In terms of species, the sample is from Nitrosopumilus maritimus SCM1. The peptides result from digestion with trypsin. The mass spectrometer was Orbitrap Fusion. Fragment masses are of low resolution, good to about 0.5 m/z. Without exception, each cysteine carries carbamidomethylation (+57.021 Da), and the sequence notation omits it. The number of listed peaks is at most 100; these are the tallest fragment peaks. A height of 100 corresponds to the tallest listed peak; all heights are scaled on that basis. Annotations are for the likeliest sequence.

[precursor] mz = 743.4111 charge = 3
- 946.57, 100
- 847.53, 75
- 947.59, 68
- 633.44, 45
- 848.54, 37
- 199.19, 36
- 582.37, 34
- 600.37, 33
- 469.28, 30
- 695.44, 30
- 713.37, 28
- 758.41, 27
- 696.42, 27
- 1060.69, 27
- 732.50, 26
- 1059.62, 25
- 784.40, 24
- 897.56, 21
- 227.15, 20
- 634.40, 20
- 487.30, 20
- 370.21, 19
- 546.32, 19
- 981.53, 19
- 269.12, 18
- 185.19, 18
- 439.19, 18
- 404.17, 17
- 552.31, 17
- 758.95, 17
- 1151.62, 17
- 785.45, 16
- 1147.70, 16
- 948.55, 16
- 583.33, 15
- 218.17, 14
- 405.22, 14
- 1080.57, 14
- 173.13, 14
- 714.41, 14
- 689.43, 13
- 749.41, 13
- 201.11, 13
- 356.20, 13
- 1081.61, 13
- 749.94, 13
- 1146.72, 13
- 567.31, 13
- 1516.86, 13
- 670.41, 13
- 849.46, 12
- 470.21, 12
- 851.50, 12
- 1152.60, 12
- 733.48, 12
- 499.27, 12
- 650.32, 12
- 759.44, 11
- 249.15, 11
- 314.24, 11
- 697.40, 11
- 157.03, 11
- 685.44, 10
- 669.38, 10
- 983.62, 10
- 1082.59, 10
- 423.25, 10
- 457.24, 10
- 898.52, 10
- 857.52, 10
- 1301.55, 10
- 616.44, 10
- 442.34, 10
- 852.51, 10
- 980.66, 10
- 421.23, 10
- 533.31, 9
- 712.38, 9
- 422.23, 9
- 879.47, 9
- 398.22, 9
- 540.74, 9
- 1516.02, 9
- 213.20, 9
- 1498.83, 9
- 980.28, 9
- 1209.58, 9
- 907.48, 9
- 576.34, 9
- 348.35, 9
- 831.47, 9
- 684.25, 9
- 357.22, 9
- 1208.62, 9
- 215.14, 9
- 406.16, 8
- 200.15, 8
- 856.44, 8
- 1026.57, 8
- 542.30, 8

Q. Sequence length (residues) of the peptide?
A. The peptide has 22 residues.

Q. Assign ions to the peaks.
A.
| m/z | ion |
|---|---|
| 199.19 | a_2 |
| 201.11 | y_2-NH3 |
| 218.17 | y_2 |
| 227.15 | b_2 |
| 314.24 | b_3 |
| 499.27 | b_5 |
| 546.32 | y_5 |
| 576.34 | b_12-H2O++ |
| 582.37 | b_6-H2O |
| 600.37 | b_6 |
| 633.44 | y_6 |
| 634.40 | y_6 isotope |
| 685.44 | a_7 |
| 695.44 | b_7-H2O |
| 713.37 | b_7 |
| 732.50 | y_7 |
| 733.48 | y_7 isotope |
| 758.41 | y_15++ |
| 847.53 | y_8 |
| 848.54 | y_8 isotope |
| 946.57 | y_9 |
| 947.59 | y_9 isotope |
| 981.53 | b_10 |
| 1059.62 | y_10 |
| 1146.72 | y_11 |
| 1151.62 | b_12-H2O |
| 1152.60 | b_12-H2O isotope |
| 1498.83 | y_15-NH3 |

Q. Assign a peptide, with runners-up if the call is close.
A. IISANTIPGNTSIVDVSNTIAK, probability 0.99

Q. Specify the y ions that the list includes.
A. y2, y5, y6, y7, y8, y9, y10, y11 and y15.

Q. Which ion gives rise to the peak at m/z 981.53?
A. The peak at m/z 981.53 comes from b_10, that is, the first 10 residues (IISANTIPGN), charge 1+.

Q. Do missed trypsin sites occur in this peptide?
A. Count: 0.